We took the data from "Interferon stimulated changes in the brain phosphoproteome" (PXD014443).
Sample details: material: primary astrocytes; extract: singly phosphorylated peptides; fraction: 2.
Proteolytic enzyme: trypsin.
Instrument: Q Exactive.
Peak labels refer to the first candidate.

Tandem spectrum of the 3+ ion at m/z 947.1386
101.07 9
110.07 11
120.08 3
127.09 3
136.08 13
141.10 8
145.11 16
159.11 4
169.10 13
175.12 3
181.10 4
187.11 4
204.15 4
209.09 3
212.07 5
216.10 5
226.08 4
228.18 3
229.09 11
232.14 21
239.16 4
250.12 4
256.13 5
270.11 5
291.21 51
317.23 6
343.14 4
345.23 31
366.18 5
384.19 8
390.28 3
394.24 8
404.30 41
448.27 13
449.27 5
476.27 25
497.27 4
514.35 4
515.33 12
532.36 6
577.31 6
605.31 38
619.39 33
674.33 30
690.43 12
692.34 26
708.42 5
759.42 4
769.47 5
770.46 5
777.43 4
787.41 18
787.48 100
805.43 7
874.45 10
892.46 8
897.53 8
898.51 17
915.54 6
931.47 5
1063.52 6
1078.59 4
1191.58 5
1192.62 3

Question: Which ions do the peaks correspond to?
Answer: 101.07 -> imm Q, 136.08 -> imm Y, 141.10 -> PA-CO internal, 145.11 -> intact tag, 169.10 -> PA internal, 204.15 -> a1, 216.10 -> SQ internal, 229.09 -> NN internal, 232.14 -> b1, 256.13 -> PAS internal, 291.21 -> y1, 317.23 -> a2, 343.14 -> NNN internal, 345.23 -> b2, 384.19 -> QPAS internal, 394.24 -> y6^2, 404.30 -> y2, 448.27 -> a3, 449.27 -> y7-H2O^2, 476.27 -> b3, 497.27 -> PASQL internal, 514.35 -> y3-H2O, 515.33 -> y3-NH3, 532.36 -> y3, 577.31 -> a4, 605.31 -> b4, 619.39 -> y4, 674.33 -> b5-H2O, 690.43 -> y5, 692.34 -> b5, 769.47 -> y6-H2O, 770.46 -> y6-NH3, 777.43 -> a6, 787.41 -> b6-H2O, 787.48 -> y6, 805.43 -> b6, 874.45 -> b7-H2O, 892.46 -> b7, 897.53 -> y7-H2O, 898.51 -> y7-NH3, 915.54 -> y7, 931.47 -> b8-H2O, 1063.52 -> b9, 1078.59 -> y8, 1191.58 -> b10

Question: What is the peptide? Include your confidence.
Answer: [+144.1021]-SIMESLSGNQNNNNNYQPASQLK[+144.1021]
Probability: 99%

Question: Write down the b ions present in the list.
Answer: b1, b2, b3, b4, b5, b6, b7, b9 and b10.

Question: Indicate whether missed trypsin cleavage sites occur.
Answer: Missed cleavages: none.

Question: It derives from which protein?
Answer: Synphilin-1 (Sncaip, Q99ME3), residues 861 to 883.